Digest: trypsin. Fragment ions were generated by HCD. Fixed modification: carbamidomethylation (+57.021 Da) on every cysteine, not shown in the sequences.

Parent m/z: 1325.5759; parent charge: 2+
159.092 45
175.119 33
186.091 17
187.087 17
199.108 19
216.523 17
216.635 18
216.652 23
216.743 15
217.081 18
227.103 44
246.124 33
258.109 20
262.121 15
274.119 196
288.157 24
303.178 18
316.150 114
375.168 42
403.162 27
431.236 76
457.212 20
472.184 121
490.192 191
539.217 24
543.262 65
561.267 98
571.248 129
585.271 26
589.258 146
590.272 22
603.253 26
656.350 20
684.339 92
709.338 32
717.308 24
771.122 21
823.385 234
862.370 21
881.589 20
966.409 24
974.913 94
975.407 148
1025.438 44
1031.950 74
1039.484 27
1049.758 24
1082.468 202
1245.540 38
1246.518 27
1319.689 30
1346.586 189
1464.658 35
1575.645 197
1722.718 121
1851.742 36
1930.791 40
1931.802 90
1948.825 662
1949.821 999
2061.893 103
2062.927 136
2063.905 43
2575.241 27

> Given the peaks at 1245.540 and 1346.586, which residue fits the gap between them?
It works out to 101.046, which fits threonine (T) (residue mass 101.048).

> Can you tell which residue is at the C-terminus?
R = arginine.

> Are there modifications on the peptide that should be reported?
None.

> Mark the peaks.
  175.119 y1 +R
  303.178 y2 +Q
  431.236 y3 +Q
  709.338 y5 +FM
  823.385 y6 +N
  1025.438 y8 +SD
  1082.468 y9 +G
  1245.540 y10 +Y
  1346.586 y11 +T
  1575.645 y14 +GGD
  1722.718 y15 +F
  1851.742 y16 +E
  1948.825 y17 +P
  974.913 y17²⁺
  2061.893 y18 +L
  274.119 b2 +SW
  375.168 b3 +T
  490.192 b4 +D
  589.258 b5 +V
  1930.791 y17-H2O
  1931.802 y17-NH3
  966.409 y17-NH3²⁺
  472.184 b4-H2O
  571.248 b5-H2O
  684.339 b6-H2O
  246.124 a2
  561.267 a5
  199.108 internal-PE-CO
  217.081 internal-TD
  227.103 internal-PE
  316.150 internal-TDV
  403.162 internal-WTD
  159.092 immonium W
  975.407 y17²⁺ iso1
  1949.821 y17 iso1

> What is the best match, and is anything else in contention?
SWTDVLPEFGGDTYGSDNFMQQR
ID confidence: 0.99